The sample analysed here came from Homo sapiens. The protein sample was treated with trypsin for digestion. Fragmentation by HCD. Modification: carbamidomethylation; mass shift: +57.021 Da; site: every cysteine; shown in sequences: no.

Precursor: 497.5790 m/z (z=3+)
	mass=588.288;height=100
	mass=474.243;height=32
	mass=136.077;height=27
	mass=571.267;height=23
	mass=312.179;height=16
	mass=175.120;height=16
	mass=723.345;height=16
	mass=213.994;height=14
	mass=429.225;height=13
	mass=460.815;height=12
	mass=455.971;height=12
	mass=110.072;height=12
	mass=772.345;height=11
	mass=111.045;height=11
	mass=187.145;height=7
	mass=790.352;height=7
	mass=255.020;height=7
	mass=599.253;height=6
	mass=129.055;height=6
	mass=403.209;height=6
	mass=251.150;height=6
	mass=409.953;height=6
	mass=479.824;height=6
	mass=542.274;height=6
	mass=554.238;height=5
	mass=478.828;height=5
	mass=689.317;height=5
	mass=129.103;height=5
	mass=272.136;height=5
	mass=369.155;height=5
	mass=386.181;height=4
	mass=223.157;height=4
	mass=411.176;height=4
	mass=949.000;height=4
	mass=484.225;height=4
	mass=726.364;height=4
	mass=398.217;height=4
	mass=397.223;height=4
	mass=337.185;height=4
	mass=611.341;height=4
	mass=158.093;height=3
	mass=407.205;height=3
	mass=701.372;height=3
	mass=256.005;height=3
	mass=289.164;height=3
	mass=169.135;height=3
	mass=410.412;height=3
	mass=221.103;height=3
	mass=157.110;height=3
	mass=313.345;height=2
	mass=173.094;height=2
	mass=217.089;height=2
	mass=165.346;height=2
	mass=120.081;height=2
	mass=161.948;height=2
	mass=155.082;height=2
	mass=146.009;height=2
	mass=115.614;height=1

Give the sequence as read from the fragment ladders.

Neutral precursor mass: 1489.715 Da, from m/z 497.5790 at charge 3+.

Reading the y ions from the C-terminus, with water plus a proton (19.018) as the start:
y1 175.120: +156.102 = R
y2 289.164: +114.044 = N
y3 403.209: +114.045 = N
y4 474.243: +71.034 = A
y5 588.288: +114.045 = N
y6 701.372: +113.084 = L/I
MH+ minus the last y ion: 789.35 = an open gap

b series read N-terminus first; origin at a proton (1.007):
b ion 542.274: +541.267 = an open gap
b ion 689.317: +147.043 = M(+15.99)
b ion 790.352: +101.035 = T

From these steps alone: (541.267 Da)M(+15.99)TLNANNR. Read L as L or I.

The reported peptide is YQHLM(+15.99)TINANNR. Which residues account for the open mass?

541.267 Da is YQHL, whose residues add up to 541.265.
Calculated mass 1489.710 Da; observed 1489.715 Da.

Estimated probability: 99%
Fragment assignments: 110.072 [imm. H], 136.077 [imm. Y], 157.110 [y1-H2O+], 158.093 [y1-NH3+], 175.120 [y1+], 223.157 [internal HL-CO], 251.150 [internal HL], 272.136 [y2-NH3+], 289.164 [y2+], 386.181 [y3-NH3+], 403.209 [y3+], 411.176 [b3-H2O+], 474.243 [y4+], 542.274 [b4+], 571.267 [y5-NH3+], 588.288 [y5+], 689.317 [b5+], 701.372 [y6+], 726.364 [b6-CH4SO+], 772.345 [b6-H2O+], 790.352 [b6+]